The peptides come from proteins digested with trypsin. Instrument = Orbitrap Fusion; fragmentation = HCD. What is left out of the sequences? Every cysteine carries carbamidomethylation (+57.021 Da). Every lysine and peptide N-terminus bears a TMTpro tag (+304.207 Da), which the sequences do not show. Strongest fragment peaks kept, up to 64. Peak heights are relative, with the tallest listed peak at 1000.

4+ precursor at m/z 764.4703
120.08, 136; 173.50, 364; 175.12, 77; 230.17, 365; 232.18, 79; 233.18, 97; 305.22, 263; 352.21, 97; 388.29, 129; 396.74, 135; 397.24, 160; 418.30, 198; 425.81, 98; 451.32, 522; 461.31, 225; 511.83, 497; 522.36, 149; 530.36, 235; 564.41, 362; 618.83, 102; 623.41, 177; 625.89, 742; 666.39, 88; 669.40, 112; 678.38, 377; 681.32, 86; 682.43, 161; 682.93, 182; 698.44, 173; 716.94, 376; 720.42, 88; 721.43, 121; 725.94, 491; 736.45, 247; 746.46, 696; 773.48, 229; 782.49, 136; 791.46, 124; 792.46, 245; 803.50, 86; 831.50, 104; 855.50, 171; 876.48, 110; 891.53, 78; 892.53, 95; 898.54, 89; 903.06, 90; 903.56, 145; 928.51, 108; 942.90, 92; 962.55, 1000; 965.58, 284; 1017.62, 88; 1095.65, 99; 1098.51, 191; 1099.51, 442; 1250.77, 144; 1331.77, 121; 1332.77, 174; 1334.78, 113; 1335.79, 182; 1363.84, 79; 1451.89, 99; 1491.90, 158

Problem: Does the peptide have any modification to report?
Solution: No, nothing to report.

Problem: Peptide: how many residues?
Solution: 17 residues long.

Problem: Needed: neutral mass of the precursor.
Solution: 3053.852 Da; that is (m/z − 1.00728) times 4.

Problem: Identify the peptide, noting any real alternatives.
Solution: IKGDLDISIPKPEGDLK (almost certain, 99%)

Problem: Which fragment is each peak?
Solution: 451.32: y1 +K; 564.41: y2 +L; 736.45: y4 +GD; 962.55: y6 +PE; 1491.90: y8 +PK; 746.46: y8++; 903.06: y11++ +ISI; 418.30: b1 +I; 425.81: b2++ +K; 511.83: b4++ +GD; 1250.77: b6 +LD; 625.89: b6++; 682.43: b7++ +I; 725.94: b8++ +S; 782.49: b9++ +I; 698.44: b11+++ +PK; 716.94: b8-H2O++; 773.48: b9-H2O++; 530.36: internal PK; 928.51: internal PKPEGD; 305.22: tag ion; 682.93: b7++ iso1; 903.56: y11++ iso1

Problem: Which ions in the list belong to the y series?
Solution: y1, y2, y4, y6, y8 and y11.

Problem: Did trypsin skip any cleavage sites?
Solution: 1 in total, after K2.

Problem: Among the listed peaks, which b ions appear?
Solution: b1, b2, b4, b6, b7, b8, b9 and b11.